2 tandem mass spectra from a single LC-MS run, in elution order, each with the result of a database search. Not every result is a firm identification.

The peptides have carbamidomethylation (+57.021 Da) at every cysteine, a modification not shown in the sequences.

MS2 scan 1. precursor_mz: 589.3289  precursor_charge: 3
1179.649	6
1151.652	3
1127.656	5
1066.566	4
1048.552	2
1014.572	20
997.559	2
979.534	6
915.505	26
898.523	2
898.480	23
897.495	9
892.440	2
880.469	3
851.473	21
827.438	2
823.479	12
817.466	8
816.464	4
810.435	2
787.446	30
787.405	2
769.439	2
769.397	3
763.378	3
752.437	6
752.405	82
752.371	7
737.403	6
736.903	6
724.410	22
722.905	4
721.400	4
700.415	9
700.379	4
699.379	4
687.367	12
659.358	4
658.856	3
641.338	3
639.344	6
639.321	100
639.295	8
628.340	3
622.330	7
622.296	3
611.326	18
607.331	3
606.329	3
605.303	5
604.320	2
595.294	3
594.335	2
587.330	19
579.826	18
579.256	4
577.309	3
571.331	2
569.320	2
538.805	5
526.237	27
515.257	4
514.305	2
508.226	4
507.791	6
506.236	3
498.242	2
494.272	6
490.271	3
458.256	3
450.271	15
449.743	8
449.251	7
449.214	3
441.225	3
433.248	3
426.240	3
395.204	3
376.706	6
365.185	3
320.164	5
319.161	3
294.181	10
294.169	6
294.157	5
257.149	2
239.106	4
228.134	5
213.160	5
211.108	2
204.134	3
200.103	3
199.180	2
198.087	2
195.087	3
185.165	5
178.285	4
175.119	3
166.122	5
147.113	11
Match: unassigned

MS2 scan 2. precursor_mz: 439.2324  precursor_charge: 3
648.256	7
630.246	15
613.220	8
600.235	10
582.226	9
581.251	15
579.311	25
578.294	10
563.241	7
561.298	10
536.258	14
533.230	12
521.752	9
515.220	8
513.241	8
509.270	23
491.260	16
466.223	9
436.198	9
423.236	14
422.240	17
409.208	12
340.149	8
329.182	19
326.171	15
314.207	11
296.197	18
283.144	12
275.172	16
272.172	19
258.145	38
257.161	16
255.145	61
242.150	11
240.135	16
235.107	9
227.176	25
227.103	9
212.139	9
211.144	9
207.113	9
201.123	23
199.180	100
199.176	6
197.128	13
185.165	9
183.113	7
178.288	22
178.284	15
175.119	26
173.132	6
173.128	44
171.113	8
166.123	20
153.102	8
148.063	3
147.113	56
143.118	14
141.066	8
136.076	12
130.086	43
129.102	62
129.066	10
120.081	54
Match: no confident match

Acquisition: The analysed material came from Escherichia coli. Anti-FLAG pulldown with TEV elution; sulfo-SDA crosslinking (50-1000 µM) with UV stimulation at 365 nm; LysC/trypsin digestion; Superdex peptide SEC fractionation; nanoLC on 50 cm EASY-Spray C18; Orbitrap Fusion Lumos DDA with HCD; xiSEARCH. Sample conditions: run type: fraction series; strain: K12; material: affinity pull-down eluate from cell lysate; genotype: SPA-tagged nusG; treatment: anti-FLAG pull-down, bait NusG; extract: sulfo-SDA crosslinked tryptic peptides, peptide size exclusion fraction; fraction: SEC fraction 10. enzyme=trypsin. The peptides were measured on Orbitrap Fusion Lumos.